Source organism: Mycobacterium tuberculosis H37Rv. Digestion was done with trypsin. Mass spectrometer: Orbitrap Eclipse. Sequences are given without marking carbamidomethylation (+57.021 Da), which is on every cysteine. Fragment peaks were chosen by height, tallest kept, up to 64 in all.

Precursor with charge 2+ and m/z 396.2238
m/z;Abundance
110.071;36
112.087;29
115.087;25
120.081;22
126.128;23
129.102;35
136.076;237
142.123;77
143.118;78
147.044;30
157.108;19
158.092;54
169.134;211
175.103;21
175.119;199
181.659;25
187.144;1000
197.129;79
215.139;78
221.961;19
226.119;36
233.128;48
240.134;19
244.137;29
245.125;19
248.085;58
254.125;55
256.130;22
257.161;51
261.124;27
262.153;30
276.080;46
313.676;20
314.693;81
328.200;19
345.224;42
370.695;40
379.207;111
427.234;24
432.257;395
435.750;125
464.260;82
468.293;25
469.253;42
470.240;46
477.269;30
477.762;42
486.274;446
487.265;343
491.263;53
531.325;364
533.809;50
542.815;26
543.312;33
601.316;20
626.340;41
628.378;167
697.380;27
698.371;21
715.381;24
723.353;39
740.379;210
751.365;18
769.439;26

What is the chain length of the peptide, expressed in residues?
Number of residues: 7.

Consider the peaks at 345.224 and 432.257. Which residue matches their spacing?
The interval measures 87.033 and matches serine (S), residue mass 87.032.

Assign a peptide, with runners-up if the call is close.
{"YPVSAVR": "99%"}

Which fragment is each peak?
432.257 y4 | 531.325 y5 | 136.076 immonium Y | 175.119 y1 | 628.378 y6 | 314.693 y6^2 | 158.092 y1-17 | 257.161 y2-17 | 233.128 a2 | 345.224 y3 | 112.087 immonium R-17 | 261.124 b2 | 328.200 y3-17 | 157.108 y1-18

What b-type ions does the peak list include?
b2.

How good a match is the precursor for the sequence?
Referenced to the computed m/z of 396.2241, the error is -0.9 ppm.

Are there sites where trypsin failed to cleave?
Zero.

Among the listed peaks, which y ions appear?
y1, y3, y4, y5 and y6.